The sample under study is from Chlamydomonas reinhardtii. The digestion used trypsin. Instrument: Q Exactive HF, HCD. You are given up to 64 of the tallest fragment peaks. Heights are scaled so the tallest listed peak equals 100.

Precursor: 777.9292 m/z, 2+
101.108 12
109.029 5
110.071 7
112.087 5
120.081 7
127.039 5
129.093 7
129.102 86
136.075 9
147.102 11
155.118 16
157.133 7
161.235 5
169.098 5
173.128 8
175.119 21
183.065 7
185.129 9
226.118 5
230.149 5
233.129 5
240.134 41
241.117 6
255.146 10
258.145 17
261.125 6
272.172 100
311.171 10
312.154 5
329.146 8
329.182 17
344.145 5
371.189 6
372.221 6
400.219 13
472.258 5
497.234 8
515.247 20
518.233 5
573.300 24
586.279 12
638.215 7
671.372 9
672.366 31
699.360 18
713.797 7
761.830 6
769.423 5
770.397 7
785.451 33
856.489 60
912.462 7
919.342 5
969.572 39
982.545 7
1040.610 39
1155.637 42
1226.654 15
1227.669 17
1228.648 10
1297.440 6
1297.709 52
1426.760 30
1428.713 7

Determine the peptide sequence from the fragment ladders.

From precursor m/z 777.9292 and charge 2+, the neutral mass comes to 1553.844 Da.

y-ion ladder, read starting at the C-terminus, from H2O plus a proton (19.018):
y1 175.119: +156.101 = R
y2 272.172: +97.053 = P
y(n) 573.300: +301.128 = an unresolved gap
y(n) 672.366: +99.066 = V
y(n) 785.451: +113.085 = L/I
y(n) 856.489: +71.038 = A
y(n) 969.572: +113.083 = L/I
y(n) 1040.610: +71.038 = A
y(n) 1155.637: +115.027 = D
y(n) 1297.709: +142.072 = a mass that would fit A + A
y(n) 1426.760: +129.051 = E
Remainder from the last y ion to MH+: 128.09 = K

Here is the b series, read from the N-terminus and starting from a proton (1.007):
b2 258.145: +257.138 = possibly E + K, or R + T (order not shown)
b3 329.182: +71.037 = A
b4 400.219: +71.037 = A
b5 515.247: +115.028 = D
b6 586.279: +71.032 = A
b7 699.360: +113.081 = L/I
b8 770.397: +71.037 = A
b10 982.545: +212.148 = possibly L/I + V (order not shown)

From these steps alone: KEAADALALV<301.128>PR. Mass does not tell L from I, so L stands for either.

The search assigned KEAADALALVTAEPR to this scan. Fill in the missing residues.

- TAE: calculated 301.127, observed 301.128
Its calculated mass is 1553.841 Da, and the precursor gives 1553.844.

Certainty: 99%
Fragment annotation:
a1 101.108
imm. R-NH3 112.087
internal-AL-CO 157.133
y1 175.119
internal-AL 185.129
a2 230.149
b2-H2O 240.134
b2-NH3 241.117
y2-NH3 255.146
b2 258.145
y2 272.172
b3-H2O 311.171
b3-NH3 312.154
internal-AADA 329.146
b3 329.182
internal-ADAL 371.189
a4 372.221
b4 400.219
b5-H2O 497.234
b5 515.247
y5 573.300
b6 586.279
a7 671.372
y6 672.366
b7 699.360
b8 770.397
y7 785.451
y8 856.489
y9 969.572
b10 982.545
y10 1040.610
y11 1155.637
y13 1297.709
y14 1426.760